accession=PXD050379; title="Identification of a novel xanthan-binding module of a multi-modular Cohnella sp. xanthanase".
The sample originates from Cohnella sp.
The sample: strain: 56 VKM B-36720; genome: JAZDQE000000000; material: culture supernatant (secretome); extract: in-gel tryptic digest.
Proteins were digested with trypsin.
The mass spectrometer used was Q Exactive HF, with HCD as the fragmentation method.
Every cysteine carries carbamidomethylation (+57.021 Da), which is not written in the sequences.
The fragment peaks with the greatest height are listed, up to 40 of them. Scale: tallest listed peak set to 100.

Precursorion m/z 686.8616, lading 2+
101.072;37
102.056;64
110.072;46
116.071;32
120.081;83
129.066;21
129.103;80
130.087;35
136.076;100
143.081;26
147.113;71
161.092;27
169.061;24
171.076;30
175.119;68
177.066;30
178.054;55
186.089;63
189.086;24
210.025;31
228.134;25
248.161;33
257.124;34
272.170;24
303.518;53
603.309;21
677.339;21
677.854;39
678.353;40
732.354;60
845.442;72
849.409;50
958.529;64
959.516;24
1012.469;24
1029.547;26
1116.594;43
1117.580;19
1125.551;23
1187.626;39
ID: GQASALIEVAEER - 99%
Modified residues: none | Molecular formula: C57H97N17O22 | Calculated mass: 1371.6994 Da | Cleavages seen: 8 of 12 | Protein: IMP dehydrogenase (KB449_17555, A0ABT6TIX2) | Position in protein: 328-340
Identified fragments: 101.072 -> Q immonium; 102.056 -> E immonium; 169.061 -> b2-NH3; 175.119 -> y1; 186.089 -> b2; 257.124 -> b3; 603.309 -> y5; 677.854 -> parent-H2O++; 678.353 -> parent-NH3++; 732.354 -> y6; 845.442 -> y7; 958.529 -> y8; 1029.547 -> y9; 1116.594 -> y10; 1187.626 -> y11